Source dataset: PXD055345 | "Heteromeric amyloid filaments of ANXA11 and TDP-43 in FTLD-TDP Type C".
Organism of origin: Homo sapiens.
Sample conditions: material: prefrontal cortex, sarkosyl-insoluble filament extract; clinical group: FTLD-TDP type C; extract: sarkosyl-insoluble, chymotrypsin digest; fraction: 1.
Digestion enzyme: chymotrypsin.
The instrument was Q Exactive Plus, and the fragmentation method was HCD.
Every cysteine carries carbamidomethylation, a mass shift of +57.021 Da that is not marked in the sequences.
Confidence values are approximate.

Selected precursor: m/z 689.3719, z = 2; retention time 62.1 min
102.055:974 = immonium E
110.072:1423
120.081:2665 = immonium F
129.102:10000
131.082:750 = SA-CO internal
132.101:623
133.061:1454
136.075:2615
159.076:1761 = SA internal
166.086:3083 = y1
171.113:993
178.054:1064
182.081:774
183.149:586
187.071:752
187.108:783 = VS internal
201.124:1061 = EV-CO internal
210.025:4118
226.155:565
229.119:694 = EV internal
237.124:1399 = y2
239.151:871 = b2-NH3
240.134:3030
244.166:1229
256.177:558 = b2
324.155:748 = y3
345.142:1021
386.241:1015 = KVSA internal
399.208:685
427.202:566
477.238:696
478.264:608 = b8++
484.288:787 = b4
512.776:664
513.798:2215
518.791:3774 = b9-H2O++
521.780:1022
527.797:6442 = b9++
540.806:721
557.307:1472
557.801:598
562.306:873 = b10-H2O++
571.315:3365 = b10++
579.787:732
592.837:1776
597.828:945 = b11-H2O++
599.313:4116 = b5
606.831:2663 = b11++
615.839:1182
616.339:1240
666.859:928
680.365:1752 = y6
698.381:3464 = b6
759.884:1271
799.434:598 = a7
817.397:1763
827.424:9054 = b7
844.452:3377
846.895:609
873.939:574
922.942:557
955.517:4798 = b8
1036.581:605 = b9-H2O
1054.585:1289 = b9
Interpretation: VREVDVEKVSAF - 99%
Mods: none
Calculated mass: 1376.7300 Da
Precursor error: -0.5 ppm
Share of listed intensity explained: 54%
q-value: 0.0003
Organism: Homo sapiens
Measured neutral mass: 1376.729 Da
Order not shown by the fragments: V1-R2, E3-V4